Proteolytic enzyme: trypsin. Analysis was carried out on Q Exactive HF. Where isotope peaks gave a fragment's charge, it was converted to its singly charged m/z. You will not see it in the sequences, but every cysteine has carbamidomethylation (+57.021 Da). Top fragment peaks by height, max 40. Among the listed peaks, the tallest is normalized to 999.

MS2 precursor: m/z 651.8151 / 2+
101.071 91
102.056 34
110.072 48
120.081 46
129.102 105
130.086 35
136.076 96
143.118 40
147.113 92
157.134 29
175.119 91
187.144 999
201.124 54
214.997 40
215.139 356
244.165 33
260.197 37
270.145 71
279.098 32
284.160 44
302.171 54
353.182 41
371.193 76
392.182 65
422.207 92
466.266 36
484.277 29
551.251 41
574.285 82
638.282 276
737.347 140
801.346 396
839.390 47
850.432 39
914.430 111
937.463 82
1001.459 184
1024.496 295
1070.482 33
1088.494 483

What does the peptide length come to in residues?
It contains 11 residues.

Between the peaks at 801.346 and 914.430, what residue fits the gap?
Observed difference: 113.084. Matching residue: leucine or isoleucine (L/I). Residue mass: 113.084.

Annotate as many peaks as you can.
101.071 [imm(Q)], 102.056 [imm(E)], 129.102 [y1-H2O], 130.086 [y1-NH3], 136.076 [imm(Y)], 147.113 [y1], 187.144 [a2], 201.124 [internal LS], 215.139 [b2], 284.160 [b3-H2O], 302.171 [b3], 371.193 [b4-H2O], 422.207 [y3], 484.277 [b5-H2O], 551.251 [y4], 574.285 [y5-CH4SO], 638.282 [y5], 737.347 [y6-CH4SO], 801.346 [y6], 850.432 [y7-CH4SO], 914.430 [y7], 937.463 [y8-CH4SO], 1001.459 [y8], 1024.496 [y9-CH4SO], 1070.482 [y9-H2O], 1088.494 [y9]

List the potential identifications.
{"TLSSLYSEM(+15.99)QK": "almost certain"}

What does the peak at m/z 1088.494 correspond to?
The identity of the m/z 1088.494 peak is y9: the last 9 residues (SSLYSEMQK), charge 1+.

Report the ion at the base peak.
m/z 187.144 represents a2, namely the first 2 residues (TL), charge 1+, minus CO.